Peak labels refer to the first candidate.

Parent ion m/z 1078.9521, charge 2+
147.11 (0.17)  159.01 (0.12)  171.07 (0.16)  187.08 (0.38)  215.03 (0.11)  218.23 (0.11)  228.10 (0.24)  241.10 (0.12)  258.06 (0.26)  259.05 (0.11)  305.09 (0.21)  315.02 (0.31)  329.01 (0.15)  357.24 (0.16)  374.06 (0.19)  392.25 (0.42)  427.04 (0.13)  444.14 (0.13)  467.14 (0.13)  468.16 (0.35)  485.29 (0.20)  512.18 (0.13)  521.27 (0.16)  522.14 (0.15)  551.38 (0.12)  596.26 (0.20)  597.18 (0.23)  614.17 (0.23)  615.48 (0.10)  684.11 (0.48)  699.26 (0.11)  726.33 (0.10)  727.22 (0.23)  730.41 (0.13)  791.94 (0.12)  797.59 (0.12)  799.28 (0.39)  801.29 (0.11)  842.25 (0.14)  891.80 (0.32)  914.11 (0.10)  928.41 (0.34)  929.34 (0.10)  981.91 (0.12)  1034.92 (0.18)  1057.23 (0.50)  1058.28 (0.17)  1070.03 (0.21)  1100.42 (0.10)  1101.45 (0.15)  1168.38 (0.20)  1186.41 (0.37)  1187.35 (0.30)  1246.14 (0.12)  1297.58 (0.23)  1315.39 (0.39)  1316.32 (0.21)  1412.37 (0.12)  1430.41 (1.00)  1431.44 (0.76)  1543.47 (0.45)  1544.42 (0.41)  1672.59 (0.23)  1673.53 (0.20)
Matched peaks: y1 = 147.11, y2 = 218.23, y3 = 305.09, y4 = 392.25, y5 = 521.27, y6 = 684.11, y7 = 799.28, y8 = 928.41, y9 = 1057.23, y10 = 1186.41, y11 = 1315.39, y12 = 1430.41, y13 = 1543.47, y14 = 1672.59, b2 = 171.07, b3 = 228.10, b5 = 485.29, b6 = 614.17, b7 = 727.22, b8 = 842.25, b10 = 1100.42, y4-H2O = 374.06, y10-H2O = 1168.38, y12-H2O = 1412.37, y15-H2O 2+ = 891.80, b5-H2O = 467.14, b5-NH3 = 468.16, b6-H2O = 596.26, b6-NH3 = 597.18, a4 = 329.01, a7 = 699.26, precursor-H2O 2+ = 1070.03, y8 isotope = 929.34, y9 isotope = 1058.28, y10 isotope = 1187.35, y11 isotope = 1316.32, y12 isotope = 1431.44, y13 isotope = 1544.42, y14 isotope = 1673.53
Top candidate: GLGEQELDEEEEDYESSAK
ID confidence: 99%
Mods: none | Share of listed intensity explained: 74% | Order not fixed by the main ion series: G1-L2, E4-Q5

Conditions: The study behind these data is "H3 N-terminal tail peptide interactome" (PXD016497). Source species: Xenopus laevis. The sample: material: egg extract; extract: biotinylated H3.3 N-terminal tail peptide pull-down, streptavidin beads. The protease here was trypsin. Fragmentation by HCD; spectra measured on Orbitrap Fusion. Low-resolution MS/MS; allow 0.5 m/z on fragment masses.